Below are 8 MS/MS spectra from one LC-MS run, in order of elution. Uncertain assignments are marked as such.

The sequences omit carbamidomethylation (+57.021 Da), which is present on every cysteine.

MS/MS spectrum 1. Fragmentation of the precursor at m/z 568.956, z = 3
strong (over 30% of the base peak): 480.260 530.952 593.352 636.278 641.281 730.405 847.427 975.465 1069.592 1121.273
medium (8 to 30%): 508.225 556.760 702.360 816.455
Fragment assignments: 480.260 = y4 | 508.225 = b5 | 556.760 = b10²⁺ | 593.352 = y5 | 636.278 = b6 | 730.405 = y6 | 975.465 = b9 | 1069.592 = y9
Proposed peptide: DGPTHQPIEHIASFR
Chance of being right: 0.90
Share of listed intensity explained: 68%

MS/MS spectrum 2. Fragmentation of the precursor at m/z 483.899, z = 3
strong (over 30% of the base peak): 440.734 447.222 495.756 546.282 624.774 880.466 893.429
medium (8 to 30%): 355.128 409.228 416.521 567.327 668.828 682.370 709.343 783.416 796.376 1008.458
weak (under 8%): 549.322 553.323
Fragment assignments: -
Proposed peptide: unidentified

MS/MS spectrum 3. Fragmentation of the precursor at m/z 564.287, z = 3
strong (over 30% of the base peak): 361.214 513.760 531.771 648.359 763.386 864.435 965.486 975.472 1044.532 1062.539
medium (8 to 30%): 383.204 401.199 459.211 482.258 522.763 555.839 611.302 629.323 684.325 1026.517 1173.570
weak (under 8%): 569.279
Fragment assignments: 361.214 = y3 | 401.199 = b4 | 459.211 = int(ETVE) | 482.258 = b5-H2O | 522.763 = y10-H2O²⁺ | 531.771 = y10²⁺ | 611.302 = b6-H2O | 629.323 = b6 | 648.359 = y6 | 763.386 = y7 | 864.435 = y8 | 965.486 = y9 | 1044.532 = y10-H2O | 1062.539 = y10 | 1173.570 = y11-H2O
Proposed peptide: AVETVEPTTDSSIVDK
Chance of being right: 0.90
Share of listed intensity explained: 80%

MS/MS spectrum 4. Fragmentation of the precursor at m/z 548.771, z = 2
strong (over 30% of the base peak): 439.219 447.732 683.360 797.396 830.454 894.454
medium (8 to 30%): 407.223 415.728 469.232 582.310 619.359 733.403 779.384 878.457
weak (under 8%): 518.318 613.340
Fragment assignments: 439.219 = y7-NH3²⁺ | 447.732 = y7²⁺ | 469.232 = y3 | 582.310 = y4 | 619.359 = y5-CH4SO | 683.360 = y5 | 733.403 = y6-CH4SO | 779.384 = y6-H2O | 797.396 = y6 | 830.454 = y7-CH4SO | 894.454 = y7
Proposed peptide: AMPNTLM[Oxidation]FR
Chance of being right: 0.99
Share of listed intensity explained: 89%

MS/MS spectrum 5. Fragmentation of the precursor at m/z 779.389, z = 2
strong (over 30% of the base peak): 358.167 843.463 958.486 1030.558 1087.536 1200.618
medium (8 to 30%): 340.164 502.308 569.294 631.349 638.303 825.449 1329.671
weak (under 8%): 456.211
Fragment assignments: 358.167 = b3 | 456.211 = int(P[Oxidation]VEN) | 502.308 = y5 | 631.349 = y6 | 825.449 = y8-H2O | 843.463 = y8 | 958.486 = y9 | 1087.536 = y10 | 1200.618 = y11 | 1329.671 = y12
Proposed peptide: EVELEDP[Oxidation]VENIGAK
Chance of being right: 0.75

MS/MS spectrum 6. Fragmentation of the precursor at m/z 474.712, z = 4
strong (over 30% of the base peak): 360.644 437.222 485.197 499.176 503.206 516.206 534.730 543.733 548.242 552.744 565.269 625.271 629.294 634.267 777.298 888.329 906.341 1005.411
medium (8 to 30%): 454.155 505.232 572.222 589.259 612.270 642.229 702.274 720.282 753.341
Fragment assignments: -
Proposed peptide: unassigned

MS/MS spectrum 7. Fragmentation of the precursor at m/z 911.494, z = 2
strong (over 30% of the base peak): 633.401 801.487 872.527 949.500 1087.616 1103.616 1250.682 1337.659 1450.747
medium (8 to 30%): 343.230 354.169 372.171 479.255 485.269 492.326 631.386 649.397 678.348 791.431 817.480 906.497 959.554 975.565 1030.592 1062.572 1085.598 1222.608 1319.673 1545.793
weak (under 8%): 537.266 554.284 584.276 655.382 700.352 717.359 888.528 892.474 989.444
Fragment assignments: -
Proposed peptide: none found

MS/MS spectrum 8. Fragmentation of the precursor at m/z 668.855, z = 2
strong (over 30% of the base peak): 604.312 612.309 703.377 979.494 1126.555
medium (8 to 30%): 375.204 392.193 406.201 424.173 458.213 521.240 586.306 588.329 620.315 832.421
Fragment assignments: 521.240 = int(PFFE) | 586.306 = y5-H2O | 604.312 = y5 | 612.309 = y10²⁺ | 703.377 = y6 | 832.421 = y7 | 979.494 = y8 | 1126.555 = y9
Proposed peptide: LPFFEVPTGW[Oxidation]K
Chance of being right: 0.60
Runners-up: LPFFEVP[Oxidation]TGWK (confidence 0.10)
The fragments leave the site open.

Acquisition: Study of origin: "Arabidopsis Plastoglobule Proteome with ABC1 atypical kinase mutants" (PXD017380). Species sampled: Arabidopsis thaliana. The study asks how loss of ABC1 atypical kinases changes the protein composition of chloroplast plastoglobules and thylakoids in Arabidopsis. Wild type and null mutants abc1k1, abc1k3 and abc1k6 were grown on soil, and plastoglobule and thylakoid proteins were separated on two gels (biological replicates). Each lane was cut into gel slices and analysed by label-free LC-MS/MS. The sample: strain: Col-0; time: 2.5 weeks growth; medium: soil, 16 hour photoperiod. Digestion was done with trypsin. Acquisition instrument: Q Exactive.